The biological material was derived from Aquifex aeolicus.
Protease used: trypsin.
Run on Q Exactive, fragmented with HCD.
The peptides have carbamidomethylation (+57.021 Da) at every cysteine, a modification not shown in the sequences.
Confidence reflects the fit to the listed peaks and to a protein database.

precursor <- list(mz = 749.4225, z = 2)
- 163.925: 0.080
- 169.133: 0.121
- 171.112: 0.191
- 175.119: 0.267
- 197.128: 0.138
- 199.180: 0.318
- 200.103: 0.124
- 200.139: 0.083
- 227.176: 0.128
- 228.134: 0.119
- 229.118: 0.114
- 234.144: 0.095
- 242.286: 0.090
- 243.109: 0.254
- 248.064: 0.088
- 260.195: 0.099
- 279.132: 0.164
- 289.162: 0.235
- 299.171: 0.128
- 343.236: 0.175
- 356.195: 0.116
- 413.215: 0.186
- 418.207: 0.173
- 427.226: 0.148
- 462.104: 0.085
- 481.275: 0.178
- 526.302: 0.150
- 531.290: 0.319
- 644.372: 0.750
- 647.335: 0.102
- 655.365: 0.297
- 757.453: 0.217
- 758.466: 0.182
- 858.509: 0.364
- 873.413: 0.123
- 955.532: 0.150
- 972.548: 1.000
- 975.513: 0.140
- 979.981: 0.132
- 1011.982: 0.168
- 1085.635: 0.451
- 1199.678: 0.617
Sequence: VAQNLNTILLENR (confident, 99%)
PTMs: none
Calculated monoisotopic mass: 1496.8311 Da
Cleavages seen: 11 of 12
Source protein: Mce/MlaD domain-containing protein (aq_494, O66784)
Residues: 187-199
Organism: Aquifex aeolicus
Peak labels:
  171.112 b2
  175.119 y1
  199.180 internal-IL-CO
  200.103 internal-AQ
  200.139 internal-NL-CO
  227.176 internal-IL
  228.134 internal-NL
  243.109 internal-QN
  289.162 y2
  299.171 b3
  356.195 internal-QNL
  413.215 b4
  418.207 y3
  526.302 b5
  531.290 y4
  644.372 y5
  655.365 y11-H2O(2+)
  757.453 y6
  858.509 y7
  955.532 y8-NH3
  972.548 y8
  1085.635 y9
  1199.678 y10